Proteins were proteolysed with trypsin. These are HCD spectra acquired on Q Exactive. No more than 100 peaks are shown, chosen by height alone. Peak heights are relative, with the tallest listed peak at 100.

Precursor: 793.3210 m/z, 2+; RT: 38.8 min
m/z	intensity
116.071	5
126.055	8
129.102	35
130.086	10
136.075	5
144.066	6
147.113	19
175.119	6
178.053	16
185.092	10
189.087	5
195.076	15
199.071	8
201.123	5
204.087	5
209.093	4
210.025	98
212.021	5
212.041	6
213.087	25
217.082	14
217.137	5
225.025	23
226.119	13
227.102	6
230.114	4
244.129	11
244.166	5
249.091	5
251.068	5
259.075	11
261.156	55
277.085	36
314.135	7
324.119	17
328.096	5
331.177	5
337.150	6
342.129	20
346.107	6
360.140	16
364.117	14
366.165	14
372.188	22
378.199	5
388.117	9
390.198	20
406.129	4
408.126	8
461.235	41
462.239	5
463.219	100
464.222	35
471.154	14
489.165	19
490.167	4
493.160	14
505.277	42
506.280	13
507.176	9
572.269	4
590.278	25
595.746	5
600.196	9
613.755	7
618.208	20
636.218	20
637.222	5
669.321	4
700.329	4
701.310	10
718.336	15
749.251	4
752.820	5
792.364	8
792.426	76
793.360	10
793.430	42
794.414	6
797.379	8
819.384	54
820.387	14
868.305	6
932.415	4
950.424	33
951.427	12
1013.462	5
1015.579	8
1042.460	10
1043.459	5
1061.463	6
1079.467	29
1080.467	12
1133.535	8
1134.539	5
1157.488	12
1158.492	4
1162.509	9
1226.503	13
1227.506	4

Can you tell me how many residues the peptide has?
Peptide length = 13 residues.

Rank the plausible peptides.
(+42.01)-TSEM(+15.99)EMTQEAENK, 0.99

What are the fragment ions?
- 147.113: y1
- 261.156: y2
- 390.198: y3
- 461.235: y4
- 590.278: y5
- 718.336: y6
- 819.384: y7
- 950.424: y8
- 1079.467: y9
- 1226.503: y10
- 613.755: y10^2
- 144.066: b1
- 360.140: b3
- 507.176: b4
- 636.218: b5
- 868.305: b7
- 129.102: y1-H2O
- 130.086: y1-NH3
- 244.129: y2-NH3
- 372.188: y3-H2O
- 572.269: y5-H2O
- 700.329: y6-H2O
- 701.310: y6-NH3
- 932.415: y8-H2O
- 1061.463: y9-H2O
- 1162.509: y10-CH4SO
- 213.087: b2-H2O
- 342.129: b3-H2O
- 489.165: b4-H2O
- 618.208: b5-H2O
- 749.251: b6-H2O
- 116.071: a1
- 189.087: internal-SE-CO
- 199.071: internal-SE-H2O
- 217.082: internal-SE
- 230.114: internal-TQ
- 249.091: internal-EM(+15.99)-CO
- 259.075: internal-EM(+15.99)-H2O
- 277.085: internal-EM(+15.99)
- 346.107: internal-SEM(+15.99)-H2O
- 364.117: internal-SEM(+15.99)
- 388.117: internal-EM(+15.99)E-H2O
- 406.129: internal-EM(+15.99)E
- 408.126: internal-M(+15.99)EM
- 493.160: internal-SEM(+15.99)E
- 462.239: y4 isotope
- 490.167: b4-H2O isotope
- 637.222: b5 isotope
- 820.387: y7 isotope
- 951.427: y8 isotope
- 1080.467: y9 isotope
- 1227.506: y10 isotope